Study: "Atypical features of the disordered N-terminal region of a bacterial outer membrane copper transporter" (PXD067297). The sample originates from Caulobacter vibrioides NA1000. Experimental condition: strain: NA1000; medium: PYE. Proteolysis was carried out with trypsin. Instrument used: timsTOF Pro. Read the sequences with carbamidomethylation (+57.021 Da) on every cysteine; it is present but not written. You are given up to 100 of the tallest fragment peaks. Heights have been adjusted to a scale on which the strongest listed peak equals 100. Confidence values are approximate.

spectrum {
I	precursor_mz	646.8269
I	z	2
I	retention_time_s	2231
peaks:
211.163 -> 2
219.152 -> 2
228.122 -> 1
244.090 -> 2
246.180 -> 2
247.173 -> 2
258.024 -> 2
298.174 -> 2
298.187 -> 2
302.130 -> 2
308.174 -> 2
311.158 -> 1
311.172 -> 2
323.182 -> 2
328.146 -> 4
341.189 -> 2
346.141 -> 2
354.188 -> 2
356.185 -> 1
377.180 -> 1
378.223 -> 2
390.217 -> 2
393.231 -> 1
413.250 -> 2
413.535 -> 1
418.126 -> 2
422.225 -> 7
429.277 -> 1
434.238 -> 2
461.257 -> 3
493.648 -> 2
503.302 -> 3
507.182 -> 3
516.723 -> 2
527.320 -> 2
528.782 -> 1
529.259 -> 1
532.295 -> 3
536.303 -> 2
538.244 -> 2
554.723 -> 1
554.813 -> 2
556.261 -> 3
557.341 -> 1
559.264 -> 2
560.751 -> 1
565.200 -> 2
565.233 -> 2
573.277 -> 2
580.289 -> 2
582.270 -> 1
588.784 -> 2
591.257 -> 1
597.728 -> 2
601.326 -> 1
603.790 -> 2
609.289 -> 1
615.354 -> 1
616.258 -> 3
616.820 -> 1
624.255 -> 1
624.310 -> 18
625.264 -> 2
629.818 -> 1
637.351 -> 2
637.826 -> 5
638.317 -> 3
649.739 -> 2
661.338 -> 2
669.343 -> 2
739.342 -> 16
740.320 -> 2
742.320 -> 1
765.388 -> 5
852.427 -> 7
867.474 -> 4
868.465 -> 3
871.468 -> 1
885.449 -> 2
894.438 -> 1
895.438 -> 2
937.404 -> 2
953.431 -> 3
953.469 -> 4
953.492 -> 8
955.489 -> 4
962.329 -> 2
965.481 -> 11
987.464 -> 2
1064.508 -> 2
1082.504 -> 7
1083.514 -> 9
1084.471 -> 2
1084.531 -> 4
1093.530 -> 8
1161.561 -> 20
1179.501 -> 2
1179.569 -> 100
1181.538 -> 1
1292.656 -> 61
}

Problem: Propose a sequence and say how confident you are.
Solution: LPETIDYAGWK
Confidence in the match: 99%

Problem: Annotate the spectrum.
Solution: 1179.57: y10; 1292.66: prec; 1161.56: y10-H2O; 624.31: y5; 739.34: y6; 852.43: y7; 1082.50: y9; 637.83: prec-H2O++; 953.47: y8; 461.26: y4; 638.32: prec-NH3++; 556.26: int PETID; 669.34: b6; 390.22: y3; 536.30: b5-H2O; 885.45: b8-H2O; 1064.51: y9-H2O